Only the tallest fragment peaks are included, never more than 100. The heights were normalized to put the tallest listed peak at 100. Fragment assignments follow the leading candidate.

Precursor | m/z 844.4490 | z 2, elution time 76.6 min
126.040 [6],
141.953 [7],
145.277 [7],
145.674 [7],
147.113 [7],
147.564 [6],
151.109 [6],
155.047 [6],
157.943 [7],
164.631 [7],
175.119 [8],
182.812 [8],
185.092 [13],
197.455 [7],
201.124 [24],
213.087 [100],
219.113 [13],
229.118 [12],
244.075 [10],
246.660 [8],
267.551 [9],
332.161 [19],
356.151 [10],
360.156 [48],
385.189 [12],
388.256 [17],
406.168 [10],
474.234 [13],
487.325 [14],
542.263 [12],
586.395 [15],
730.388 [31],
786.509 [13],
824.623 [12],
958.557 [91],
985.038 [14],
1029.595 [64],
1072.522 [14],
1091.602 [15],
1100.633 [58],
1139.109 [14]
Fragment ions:
mz,ion
147.113,y1 +K
388.256,y3 +QI
487.325,y4 +V
586.395,y5 +V
786.509,y7 +TV
958.557,y9 +GD
1029.595,y10 +A
1100.633,y11 +A
730.388,y14++ +PDF
229.118,b2 +EV
201.124,a2
185.092,internal PD-CO
213.087,internal PD
219.113,internal FA
360.156,internal PDF
Hits:
1. EVPDFAAGDTVVVQIK - 99%
Chemical formula: C76H122N18O25
Calculated monoisotopic mass: 1686.8829 Da
Precursor mass error: +0.4 ppm
Backbone bonds with an ion: 9 of 15
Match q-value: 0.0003
Residues the ladder does not order: E1-V2, P3-F5, G8-D9, T10-V11, Q14-I15

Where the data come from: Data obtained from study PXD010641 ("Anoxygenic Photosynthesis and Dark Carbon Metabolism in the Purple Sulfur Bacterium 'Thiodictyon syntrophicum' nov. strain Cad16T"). Biological source: Candidatus Thiodictyon syntrophicum str. Cad16. Conditions of this sample: strain: Cad16T; genome: GCA_002813775.1; material: cells from in situ dialysis bag culture; medium: autotrophic Pfennig's medium II; setting: Lake Cadagno chemocline, in situ. Protease used: trypsin. Mass spectrometer: Q Exactive. Fragmentation method: HCD.